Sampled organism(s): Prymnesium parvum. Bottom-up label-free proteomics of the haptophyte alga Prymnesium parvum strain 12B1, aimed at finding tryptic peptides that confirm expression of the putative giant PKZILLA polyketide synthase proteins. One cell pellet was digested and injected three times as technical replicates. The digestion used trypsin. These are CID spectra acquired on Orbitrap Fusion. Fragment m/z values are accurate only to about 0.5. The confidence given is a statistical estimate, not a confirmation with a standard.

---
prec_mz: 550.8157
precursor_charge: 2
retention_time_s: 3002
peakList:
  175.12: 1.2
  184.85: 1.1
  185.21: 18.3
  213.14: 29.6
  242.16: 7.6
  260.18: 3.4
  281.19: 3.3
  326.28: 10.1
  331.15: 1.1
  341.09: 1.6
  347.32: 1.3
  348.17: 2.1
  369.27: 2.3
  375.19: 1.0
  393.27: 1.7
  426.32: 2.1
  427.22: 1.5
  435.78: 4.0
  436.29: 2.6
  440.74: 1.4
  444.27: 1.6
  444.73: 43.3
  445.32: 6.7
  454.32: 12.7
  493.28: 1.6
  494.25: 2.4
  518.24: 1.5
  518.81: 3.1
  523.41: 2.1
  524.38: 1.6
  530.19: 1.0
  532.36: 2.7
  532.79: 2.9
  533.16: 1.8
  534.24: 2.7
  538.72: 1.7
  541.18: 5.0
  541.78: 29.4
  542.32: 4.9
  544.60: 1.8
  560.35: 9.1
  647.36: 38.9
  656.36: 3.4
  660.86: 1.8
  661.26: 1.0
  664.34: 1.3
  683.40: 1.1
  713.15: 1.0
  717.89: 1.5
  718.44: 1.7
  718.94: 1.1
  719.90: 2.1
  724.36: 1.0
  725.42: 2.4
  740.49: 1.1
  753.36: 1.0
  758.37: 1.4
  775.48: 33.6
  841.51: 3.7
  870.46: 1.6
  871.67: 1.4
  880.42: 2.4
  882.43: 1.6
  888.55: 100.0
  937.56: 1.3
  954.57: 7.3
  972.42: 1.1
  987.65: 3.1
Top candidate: IVLQSDGQLK
Confidence: near certain, 99%
Competing matches: none in contention
Chemical formula: C48H85N13O16 | Mass error: -6.2 ppm | Matched intensity: 82% | Bonds covered: 8 of 9 | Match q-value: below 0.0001 | Organism: Prymnesium parvum | Measured neutral mass: 1099.617 Da
Peak labels:
888.55,y8
444.73,y8(2+)
647.36,y6
775.48,y7
213.14,b2
541.78,prec-18(2+)
185.21,a2
454.32,b4
326.28,b3
560.35,y5
242.16,y2-18
954.57,b9
445.32,y4
435.78,y8-18(2+)
841.51,b8
656.36,b6
260.18,y2
987.65,y9
436.29,b4-18
494.25,y9(2+)
523.41,b5-18
426.32,a4